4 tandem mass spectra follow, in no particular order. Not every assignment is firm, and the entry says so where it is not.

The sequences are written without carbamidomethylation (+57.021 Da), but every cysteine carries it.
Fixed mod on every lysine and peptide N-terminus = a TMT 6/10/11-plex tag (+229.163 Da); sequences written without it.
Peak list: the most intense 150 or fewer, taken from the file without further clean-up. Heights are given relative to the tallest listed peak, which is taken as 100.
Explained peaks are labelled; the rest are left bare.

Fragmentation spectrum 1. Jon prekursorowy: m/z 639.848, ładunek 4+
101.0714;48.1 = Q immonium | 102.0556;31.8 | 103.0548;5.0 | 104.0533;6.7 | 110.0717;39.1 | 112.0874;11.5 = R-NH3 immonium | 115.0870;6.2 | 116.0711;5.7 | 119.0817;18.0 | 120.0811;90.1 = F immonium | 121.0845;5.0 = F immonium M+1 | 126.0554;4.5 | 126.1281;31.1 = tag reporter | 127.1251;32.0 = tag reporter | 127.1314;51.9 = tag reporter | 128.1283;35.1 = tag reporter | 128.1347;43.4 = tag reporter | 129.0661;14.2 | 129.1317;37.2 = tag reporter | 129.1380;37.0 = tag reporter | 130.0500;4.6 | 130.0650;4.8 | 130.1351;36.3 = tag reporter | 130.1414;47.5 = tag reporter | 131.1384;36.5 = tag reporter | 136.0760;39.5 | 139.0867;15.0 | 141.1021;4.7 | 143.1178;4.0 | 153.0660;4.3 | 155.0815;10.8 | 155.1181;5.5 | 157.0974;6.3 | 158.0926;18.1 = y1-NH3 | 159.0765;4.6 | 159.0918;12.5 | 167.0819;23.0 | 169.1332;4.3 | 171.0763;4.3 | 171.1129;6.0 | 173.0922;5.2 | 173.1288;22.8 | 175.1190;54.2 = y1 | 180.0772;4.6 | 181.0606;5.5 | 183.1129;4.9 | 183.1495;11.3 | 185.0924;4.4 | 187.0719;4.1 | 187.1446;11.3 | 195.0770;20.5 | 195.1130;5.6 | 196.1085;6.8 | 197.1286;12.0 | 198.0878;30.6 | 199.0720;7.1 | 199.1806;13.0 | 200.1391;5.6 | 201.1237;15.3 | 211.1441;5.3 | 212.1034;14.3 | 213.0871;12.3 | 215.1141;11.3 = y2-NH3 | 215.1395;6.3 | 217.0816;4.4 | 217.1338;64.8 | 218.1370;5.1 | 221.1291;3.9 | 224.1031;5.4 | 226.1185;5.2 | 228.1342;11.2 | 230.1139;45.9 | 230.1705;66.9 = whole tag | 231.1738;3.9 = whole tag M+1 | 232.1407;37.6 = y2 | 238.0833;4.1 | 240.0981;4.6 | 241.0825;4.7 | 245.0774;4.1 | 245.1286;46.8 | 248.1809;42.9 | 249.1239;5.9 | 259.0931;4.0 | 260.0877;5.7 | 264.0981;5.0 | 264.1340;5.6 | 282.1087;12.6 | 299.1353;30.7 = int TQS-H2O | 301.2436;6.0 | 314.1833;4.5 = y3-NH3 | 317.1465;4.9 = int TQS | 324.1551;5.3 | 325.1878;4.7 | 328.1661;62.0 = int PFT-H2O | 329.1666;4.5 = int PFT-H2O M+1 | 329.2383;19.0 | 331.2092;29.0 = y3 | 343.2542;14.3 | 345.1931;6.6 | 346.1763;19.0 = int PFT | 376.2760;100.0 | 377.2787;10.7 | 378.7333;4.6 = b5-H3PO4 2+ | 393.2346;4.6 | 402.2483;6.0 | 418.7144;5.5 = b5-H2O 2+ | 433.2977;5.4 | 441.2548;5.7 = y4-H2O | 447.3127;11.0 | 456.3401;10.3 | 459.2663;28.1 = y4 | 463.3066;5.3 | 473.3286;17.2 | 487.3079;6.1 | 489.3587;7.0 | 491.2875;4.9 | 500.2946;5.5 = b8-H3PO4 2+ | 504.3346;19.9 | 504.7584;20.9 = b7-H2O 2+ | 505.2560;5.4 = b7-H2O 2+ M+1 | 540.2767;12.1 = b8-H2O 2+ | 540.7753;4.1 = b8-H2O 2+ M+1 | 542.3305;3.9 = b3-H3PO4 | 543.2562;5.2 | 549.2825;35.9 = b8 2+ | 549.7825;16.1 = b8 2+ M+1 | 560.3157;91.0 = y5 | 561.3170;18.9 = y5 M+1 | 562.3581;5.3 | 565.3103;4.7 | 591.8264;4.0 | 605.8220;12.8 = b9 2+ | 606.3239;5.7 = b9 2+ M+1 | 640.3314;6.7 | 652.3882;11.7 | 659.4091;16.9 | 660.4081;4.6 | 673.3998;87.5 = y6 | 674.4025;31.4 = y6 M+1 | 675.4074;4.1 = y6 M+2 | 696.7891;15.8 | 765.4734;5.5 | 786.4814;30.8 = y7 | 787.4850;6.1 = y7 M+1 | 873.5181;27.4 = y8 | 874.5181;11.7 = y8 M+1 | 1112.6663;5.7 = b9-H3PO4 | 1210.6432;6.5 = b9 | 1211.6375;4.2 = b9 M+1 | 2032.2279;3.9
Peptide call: RSS[Phospho]LTTAALPFTQSILTQVGR (0.35); RSSLT[Phospho]TAALPFTQSILTQVGR (0.25); RSSLTT[Phospho]AALPFTQSILTQVGR (0.20); RS[Phospho]SLTTAALPFTQSILTQVGR (0.20)
Observed mass: 2555.363 Da

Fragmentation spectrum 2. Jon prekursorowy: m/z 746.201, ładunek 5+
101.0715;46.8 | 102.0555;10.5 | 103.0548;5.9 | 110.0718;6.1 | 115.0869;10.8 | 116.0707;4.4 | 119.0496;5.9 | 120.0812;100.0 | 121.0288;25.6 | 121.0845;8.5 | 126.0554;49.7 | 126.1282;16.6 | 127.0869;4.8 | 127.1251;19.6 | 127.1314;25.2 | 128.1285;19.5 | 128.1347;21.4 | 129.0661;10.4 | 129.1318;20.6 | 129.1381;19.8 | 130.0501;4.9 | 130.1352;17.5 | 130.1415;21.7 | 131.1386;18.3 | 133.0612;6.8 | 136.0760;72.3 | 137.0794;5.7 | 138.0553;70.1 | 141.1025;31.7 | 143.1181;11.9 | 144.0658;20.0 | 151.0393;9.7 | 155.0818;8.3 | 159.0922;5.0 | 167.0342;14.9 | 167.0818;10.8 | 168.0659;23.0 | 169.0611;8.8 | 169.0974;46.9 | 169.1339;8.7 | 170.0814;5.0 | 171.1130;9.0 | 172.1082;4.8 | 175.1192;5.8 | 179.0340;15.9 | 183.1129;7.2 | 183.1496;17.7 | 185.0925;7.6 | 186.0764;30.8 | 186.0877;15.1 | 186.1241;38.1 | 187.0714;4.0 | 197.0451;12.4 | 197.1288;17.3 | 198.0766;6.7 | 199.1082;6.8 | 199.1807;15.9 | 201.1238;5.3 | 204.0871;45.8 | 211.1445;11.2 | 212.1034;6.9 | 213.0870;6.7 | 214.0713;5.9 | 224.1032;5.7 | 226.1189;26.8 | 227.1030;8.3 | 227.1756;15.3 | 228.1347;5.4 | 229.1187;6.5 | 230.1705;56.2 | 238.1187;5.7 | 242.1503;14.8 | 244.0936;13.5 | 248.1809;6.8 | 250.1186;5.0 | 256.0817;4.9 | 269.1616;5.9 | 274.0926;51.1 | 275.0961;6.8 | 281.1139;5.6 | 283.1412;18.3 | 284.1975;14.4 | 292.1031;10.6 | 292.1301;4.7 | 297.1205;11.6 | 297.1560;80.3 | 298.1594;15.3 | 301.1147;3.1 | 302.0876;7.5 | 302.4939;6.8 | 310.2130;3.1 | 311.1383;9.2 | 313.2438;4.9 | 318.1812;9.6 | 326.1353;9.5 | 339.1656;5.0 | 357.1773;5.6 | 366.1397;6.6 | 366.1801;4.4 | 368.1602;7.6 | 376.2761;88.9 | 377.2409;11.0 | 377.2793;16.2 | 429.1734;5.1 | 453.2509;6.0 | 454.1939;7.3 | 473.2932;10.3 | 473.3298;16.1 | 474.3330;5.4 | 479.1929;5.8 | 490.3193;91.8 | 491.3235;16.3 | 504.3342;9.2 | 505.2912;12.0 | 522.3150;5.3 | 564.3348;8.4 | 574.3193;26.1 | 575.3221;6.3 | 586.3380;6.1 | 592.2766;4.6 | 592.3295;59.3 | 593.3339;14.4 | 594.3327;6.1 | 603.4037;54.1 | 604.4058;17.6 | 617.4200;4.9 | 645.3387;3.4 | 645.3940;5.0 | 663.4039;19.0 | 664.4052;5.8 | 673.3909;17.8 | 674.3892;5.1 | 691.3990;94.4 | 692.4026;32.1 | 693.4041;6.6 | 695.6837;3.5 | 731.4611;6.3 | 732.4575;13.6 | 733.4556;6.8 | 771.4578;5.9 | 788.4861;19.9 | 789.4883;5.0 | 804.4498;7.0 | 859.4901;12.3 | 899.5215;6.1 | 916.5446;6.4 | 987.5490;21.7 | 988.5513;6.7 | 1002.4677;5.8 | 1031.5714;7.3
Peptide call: not identified
Observed mass: 3725.969 Da

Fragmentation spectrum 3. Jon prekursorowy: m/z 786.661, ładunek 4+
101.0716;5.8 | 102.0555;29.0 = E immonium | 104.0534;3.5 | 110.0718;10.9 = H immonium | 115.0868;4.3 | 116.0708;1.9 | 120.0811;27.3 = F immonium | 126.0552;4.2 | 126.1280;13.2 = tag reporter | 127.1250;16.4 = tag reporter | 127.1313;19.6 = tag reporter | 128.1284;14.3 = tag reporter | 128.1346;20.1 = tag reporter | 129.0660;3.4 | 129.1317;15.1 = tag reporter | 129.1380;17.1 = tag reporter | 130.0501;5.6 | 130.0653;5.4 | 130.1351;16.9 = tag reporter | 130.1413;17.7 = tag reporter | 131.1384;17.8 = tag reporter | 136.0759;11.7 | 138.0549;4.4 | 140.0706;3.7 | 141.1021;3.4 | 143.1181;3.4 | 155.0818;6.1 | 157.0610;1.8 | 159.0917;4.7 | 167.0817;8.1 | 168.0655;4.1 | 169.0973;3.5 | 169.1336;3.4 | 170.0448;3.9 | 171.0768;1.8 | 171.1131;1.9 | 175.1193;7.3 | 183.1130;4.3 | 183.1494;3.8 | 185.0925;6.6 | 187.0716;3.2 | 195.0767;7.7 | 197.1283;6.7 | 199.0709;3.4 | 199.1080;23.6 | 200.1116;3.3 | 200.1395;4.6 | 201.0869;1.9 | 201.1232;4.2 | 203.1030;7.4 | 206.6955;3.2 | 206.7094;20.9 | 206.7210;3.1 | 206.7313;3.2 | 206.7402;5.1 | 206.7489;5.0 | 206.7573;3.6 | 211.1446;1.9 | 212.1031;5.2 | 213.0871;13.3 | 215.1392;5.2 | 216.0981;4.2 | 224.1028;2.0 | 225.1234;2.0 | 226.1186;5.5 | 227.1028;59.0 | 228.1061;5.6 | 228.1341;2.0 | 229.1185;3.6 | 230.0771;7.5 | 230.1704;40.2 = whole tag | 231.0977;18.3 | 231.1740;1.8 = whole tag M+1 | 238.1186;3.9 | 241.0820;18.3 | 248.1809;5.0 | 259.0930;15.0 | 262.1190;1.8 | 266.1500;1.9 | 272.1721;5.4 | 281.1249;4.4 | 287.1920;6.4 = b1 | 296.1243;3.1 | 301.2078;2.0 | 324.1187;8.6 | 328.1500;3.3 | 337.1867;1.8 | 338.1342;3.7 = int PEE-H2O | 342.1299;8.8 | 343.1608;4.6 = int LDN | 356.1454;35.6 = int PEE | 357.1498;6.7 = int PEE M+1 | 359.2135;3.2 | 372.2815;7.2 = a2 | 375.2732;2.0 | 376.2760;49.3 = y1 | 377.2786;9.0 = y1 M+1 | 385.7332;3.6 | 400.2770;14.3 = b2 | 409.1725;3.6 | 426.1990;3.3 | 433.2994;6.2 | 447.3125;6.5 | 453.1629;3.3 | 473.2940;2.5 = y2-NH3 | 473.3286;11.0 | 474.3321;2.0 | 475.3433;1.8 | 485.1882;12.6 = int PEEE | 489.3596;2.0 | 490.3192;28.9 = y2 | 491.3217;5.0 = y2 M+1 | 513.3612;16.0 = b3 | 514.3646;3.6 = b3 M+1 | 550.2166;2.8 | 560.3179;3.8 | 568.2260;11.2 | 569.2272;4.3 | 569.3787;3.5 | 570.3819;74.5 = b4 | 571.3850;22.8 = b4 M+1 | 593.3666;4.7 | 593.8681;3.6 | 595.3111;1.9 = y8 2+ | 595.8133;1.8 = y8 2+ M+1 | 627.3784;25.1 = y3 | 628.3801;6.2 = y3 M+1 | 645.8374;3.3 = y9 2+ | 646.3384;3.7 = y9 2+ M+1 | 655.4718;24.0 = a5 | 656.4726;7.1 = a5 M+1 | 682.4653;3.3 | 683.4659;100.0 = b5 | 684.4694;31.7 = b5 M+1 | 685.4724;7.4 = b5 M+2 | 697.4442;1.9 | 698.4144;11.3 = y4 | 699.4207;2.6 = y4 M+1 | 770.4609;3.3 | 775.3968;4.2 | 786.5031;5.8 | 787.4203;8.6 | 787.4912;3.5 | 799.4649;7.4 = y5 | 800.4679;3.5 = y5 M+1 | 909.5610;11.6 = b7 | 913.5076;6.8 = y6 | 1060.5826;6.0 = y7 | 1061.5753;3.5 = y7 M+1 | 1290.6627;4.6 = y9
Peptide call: GLLGLPEEETELDNLTEFNTAHNK at M+1 (0.75); GLLGLPEEETELDN[Deamidated]LTEFNTAHNK (0.25)
Observed mass: 3142.615 Da (M+1 peak)

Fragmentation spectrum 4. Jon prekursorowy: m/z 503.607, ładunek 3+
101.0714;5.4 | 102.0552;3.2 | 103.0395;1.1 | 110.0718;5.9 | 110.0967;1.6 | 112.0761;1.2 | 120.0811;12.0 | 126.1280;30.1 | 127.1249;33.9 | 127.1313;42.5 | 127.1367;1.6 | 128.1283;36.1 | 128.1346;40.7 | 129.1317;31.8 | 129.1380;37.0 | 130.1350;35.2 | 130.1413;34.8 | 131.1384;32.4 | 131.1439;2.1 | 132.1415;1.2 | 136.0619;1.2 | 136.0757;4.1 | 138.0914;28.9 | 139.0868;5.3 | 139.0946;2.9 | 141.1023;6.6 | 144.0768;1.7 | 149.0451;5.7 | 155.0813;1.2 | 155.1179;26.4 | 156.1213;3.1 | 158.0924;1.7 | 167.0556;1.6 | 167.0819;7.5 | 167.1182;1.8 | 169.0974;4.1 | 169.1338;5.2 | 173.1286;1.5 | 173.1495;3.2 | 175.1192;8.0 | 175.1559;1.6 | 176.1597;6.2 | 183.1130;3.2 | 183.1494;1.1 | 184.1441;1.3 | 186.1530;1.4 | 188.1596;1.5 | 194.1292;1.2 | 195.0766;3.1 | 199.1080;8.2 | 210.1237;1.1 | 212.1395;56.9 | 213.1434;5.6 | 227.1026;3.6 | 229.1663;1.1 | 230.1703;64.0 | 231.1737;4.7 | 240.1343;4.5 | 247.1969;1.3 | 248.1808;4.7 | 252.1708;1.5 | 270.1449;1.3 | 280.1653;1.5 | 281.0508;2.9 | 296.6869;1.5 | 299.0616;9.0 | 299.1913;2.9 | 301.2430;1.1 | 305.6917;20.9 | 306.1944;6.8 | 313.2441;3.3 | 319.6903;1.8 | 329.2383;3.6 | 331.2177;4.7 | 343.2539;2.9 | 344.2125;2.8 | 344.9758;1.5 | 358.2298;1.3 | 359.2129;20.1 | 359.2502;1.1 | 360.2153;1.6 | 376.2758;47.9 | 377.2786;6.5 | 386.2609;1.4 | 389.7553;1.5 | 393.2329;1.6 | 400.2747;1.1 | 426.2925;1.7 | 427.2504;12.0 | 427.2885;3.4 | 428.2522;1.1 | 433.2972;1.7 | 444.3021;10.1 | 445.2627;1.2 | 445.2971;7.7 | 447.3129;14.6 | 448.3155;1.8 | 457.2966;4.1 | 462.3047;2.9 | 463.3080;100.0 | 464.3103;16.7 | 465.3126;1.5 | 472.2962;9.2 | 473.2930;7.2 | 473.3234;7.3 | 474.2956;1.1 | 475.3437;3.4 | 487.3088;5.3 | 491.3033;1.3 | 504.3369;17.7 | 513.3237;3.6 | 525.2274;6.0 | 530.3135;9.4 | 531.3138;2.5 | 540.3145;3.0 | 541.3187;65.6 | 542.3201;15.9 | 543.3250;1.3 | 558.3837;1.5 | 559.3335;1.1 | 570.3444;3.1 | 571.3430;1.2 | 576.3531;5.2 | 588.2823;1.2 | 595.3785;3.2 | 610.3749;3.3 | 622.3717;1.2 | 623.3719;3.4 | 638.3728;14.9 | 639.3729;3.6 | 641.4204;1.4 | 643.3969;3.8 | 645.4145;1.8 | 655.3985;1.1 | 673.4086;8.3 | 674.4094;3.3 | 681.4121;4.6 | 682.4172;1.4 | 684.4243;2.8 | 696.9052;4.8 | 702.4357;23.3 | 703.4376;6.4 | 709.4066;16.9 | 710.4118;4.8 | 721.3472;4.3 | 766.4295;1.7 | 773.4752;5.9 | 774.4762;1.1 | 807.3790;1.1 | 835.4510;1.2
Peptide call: unknown
Observed mass: 1507.799 Da

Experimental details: Species sampled: Homo sapiens. Measured on Q Exactive.